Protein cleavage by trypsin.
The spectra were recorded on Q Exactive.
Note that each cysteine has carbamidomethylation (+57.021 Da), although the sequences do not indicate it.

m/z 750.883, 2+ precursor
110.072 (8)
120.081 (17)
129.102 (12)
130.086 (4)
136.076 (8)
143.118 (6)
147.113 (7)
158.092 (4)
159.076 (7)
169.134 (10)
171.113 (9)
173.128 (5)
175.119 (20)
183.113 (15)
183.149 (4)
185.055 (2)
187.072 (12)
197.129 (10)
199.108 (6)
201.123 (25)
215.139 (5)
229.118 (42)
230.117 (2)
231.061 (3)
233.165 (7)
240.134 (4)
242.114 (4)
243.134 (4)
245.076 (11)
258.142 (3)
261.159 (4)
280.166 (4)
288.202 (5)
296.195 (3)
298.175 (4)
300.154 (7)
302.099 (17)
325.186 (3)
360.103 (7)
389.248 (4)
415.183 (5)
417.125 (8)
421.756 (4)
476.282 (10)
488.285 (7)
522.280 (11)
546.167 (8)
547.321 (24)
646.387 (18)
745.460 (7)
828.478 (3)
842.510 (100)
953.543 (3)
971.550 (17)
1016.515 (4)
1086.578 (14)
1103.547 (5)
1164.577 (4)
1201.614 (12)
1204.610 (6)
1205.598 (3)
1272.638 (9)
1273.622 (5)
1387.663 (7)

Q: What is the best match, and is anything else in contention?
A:
- IDADDEPVVASTLR | 0.99

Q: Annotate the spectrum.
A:
* 842.510 = y(8)
* 229.118 = b(2)
* 201.123 = a(2)
* 547.321 = y(5)
* 175.119 = y(1)
* 646.387 = y(6)
* 302.099 = internal DAD
* 971.550 = y(9)
* 1086.578 = y(10)
* 1201.614 = y(11)
* 187.072 = internal DA
* 245.076 = internal DE
* 197.129 = internal PV
* 169.134 = internal PV-CO
* 476.282 = y(4)
* 171.113 = internal VA
* 1272.638 = y(12)
* 417.125 = internal DADD
* 745.460 = y(7)
* 1387.663 = y(13)
* 159.076 = internal AS
* 300.154 = b(3)
* 360.103 = internal DDE
* 143.118 = internal VA-CO
* 215.139 = internal TL
* 415.183 = b(4)
* 288.202 = y(2)
* 421.756 = y(8)^2
* 389.248 = y(3)
* 240.134 = internal VAS-H2O
* 158.092 = y(1)-NH3
* 953.543 = y(9)-H2O
* 231.061 = internal DD
* 296.195 = internal PVV
* 258.142 = internal VAS

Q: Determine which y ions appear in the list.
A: y1, y2, y3, y4, y5, y6, y7, y8, y9, y10, y11, y12 and y13.

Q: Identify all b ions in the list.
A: b2, b3 and b4.